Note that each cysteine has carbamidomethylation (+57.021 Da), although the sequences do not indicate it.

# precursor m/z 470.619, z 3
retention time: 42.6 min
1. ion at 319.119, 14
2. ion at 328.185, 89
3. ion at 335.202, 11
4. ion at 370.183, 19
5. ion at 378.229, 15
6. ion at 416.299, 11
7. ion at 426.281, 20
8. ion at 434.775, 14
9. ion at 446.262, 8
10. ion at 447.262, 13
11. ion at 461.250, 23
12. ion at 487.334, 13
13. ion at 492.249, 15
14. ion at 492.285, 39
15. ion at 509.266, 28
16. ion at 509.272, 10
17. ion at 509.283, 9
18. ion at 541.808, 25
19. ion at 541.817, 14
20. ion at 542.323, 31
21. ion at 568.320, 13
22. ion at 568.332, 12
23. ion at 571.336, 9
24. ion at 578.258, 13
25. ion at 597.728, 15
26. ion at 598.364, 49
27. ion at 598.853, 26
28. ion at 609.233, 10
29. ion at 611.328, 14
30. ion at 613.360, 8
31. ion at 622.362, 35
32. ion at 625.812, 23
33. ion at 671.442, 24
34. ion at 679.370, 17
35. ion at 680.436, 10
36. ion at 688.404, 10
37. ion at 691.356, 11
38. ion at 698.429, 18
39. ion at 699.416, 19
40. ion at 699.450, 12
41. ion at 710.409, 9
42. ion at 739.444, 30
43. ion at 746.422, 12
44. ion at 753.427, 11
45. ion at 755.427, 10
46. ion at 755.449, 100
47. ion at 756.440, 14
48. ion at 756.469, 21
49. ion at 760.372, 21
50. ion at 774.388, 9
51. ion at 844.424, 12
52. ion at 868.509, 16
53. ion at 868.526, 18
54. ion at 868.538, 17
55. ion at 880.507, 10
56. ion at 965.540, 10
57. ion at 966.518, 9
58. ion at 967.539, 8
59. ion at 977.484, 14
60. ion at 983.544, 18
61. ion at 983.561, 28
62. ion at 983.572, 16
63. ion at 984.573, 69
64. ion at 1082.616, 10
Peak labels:
416.299: y3 +IRK
487.334: y4 +A
698.429: y6 +PN
755.449: y7 +G
378.229: y7 2+
868.538: y8 +L
434.775: y8 2+
983.561: y9 +D
492.285: y9 2+
1082.616: y10 +V
541.817: y10 2+
598.364: y11 2+ +L
542.323: b5
965.540: y9-H2O
966.518: y9-NH3
328.185: LVD internal
Putative peptide: TILVDLGPNAIRK
Confidence in the match: confident, 99%
Calculated mass: 1408.8402 Da; Intensity explained: 37%; Backbone bonds with an ion: 8 of 12; Protein match: Tubulin-like protein CetZ (NEF87_004370, A0ABY6HX27); Residues: 61-73; Protein's organism: Candidatus Lokiarchaeum; Observed mass: 1408.835 Da; Order not shown by the fragments: T1-I2, P8-N9, I11-K13

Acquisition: Sample: Candidatus Lokiarchaeum ossiferum. Sample details: material: formaldehyde-crosslinked cell lysate; treatment: IgG beads (control); extract: immunoprecipitation, on-bead digest. Peptides were produced with trypsin as the protease. Acquisition instrument: timsTOF HT.